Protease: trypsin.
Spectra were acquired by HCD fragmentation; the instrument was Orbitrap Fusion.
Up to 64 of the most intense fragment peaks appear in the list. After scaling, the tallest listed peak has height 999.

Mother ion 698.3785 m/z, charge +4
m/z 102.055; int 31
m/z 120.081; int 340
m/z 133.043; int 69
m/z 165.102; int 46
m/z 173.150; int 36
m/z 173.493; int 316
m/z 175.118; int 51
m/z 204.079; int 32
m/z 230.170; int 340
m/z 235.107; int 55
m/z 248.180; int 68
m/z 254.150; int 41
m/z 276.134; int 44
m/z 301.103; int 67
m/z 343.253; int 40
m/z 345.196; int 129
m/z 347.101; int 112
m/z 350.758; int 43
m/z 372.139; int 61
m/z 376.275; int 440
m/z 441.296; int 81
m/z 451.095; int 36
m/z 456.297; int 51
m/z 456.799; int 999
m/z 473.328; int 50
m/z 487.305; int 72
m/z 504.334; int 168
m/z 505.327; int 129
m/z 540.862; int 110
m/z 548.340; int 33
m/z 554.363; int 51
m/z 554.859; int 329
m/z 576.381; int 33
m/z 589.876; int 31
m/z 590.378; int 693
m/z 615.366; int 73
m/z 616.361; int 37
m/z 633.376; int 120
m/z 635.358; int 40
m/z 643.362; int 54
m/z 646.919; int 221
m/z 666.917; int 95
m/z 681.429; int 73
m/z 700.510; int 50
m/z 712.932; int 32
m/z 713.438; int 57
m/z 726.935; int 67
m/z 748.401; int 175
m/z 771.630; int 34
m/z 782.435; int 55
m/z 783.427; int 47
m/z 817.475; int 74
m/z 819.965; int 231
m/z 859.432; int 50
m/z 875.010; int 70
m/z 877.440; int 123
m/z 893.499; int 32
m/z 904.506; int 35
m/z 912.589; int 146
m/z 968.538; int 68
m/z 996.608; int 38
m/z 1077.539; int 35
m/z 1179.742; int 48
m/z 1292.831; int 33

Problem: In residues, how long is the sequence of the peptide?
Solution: 18 residues in total.

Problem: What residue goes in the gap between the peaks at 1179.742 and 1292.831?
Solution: Spacing 113.089 -> leucine or isoleucine (L/I), residue mass 113.084.

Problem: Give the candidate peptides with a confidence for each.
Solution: {"(+229.16)-LK(+229.16)PDPVALC(+57.02)ADFQEDEQK(+229.16)": "high"}

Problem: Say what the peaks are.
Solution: Imm-E at 102.055 | Imm-F at 120.081 | Imm-C(cam) at 133.043 | whole tag at 230.170 | FQ internal at 276.134 | b_1 at 343.253 | C(+57.02)AD internal at 347.101 | b_2(2+) at 350.758 | y_1 at 376.275 | b_4(2+) at 456.799 | y_2-NH3 at 487.305 | y_2 at 504.334 | b_5(2+) at 505.327 | b_6(2+) at 554.859 | b_7(2+) at 590.378 | y_3-H2O at 615.366 | y_3 at 633.376 | b_8(2+) at 646.919 | b_2 at 700.510 | b_9(2+) at 726.935 | y_4 at 748.401 | b_11(2+) at 819.965 | y_5-H2O at 859.432 | y_5 at 877.440 | b_12(2+) at 893.499 | b_4 at 912.589 | b_7 at 1179.742 | b_8 at 1292.831

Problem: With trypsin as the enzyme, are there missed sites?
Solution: Zero.

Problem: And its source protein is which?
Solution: Albumin (ALB, P08835), residues 139 to 156 (not unique: other genes encoding it, 26).